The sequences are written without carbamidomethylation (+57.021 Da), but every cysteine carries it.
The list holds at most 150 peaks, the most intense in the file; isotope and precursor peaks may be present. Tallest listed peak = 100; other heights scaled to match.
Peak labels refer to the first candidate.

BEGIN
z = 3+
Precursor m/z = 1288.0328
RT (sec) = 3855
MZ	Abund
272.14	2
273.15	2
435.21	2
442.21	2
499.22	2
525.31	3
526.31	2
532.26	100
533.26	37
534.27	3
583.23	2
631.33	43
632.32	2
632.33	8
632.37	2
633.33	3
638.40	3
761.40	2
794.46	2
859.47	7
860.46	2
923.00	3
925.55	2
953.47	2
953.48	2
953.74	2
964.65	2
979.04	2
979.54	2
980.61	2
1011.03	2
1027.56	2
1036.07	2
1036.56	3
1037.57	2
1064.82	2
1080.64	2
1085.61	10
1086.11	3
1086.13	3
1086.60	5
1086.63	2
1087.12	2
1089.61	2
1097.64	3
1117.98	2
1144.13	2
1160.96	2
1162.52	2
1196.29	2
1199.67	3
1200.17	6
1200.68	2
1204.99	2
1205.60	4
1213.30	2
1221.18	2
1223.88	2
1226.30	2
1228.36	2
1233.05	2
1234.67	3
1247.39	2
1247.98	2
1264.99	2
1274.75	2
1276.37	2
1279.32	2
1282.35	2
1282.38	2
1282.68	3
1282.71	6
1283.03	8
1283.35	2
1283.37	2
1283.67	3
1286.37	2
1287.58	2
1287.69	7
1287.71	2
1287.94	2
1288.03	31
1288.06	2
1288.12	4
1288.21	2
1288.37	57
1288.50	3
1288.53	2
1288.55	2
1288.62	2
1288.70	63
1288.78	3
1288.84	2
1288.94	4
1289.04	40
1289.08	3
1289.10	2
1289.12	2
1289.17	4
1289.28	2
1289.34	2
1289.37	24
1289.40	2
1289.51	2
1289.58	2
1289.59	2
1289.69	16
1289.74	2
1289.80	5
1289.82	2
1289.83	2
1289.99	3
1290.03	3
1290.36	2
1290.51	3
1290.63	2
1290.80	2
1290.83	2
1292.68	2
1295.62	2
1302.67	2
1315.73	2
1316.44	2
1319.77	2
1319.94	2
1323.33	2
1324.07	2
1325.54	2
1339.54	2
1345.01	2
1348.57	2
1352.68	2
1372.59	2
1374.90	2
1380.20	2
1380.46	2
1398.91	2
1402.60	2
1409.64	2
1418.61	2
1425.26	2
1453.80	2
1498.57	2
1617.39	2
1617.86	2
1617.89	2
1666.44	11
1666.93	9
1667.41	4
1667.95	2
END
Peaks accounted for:
| m/z | ion |
|---|---|
| 272.14 | y2 +PR |
| 532.26 | y4 +PY |
| 631.33 | y5 +V |
| 1234.67 | y10 |
| 1283.35 | y22^2 |
| 525.31 | b5 |
| 638.40 | b6 +I |
| 1097.64 | b11 |
| 1453.80 | b14 +SLR |
| 979.04 | b19^2 |
| 1036.07 | b20^2 +N |
| 1085.61 | b21^2 +V |
| 1199.67 | b23^2 +DI |
| 794.46 | b8-H2O |
| 1080.64 | b11-NH3 |
| 533.26 | y4 M+1 |
| 632.32 | y5 M+1 |
Best match: LIAQVISSLTASLRFDGALNVDITEFQTNLVPYPR
Certainty: 99%
Modifications: none
Theoretical neutral mass: 3861.0676 Da
Error: +2.3 ppm
Matched intensity: 29%
Cleavages seen: 13 of 34
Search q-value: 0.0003
Measured neutral mass: 3861.077 Da
Residues whose order the peaks leave open: L1-V5, S7-A11, S12-L13, F15-L19, D22-I23, T24-E25, F26-L30, P32-Y33, P34-R35

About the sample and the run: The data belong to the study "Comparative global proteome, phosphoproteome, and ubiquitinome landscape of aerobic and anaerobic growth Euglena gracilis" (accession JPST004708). Derived from Euglena gracilis. Recorded for this sample: strain: NIES-48; material: cells; treatment: anaerobic (sealed, dark, no shaking, 2 days); medium: nitrogen-free modified Cramer-Myers medium pH 3.5; extract: K-epsilon-GG ubiquitin remnant peptide enrichment; method: timsTOF HT, 60 min gradient, DDA. Proteins were cut into peptides with trypsin. The fragment scans are low resolution (about ±0.5 m/z).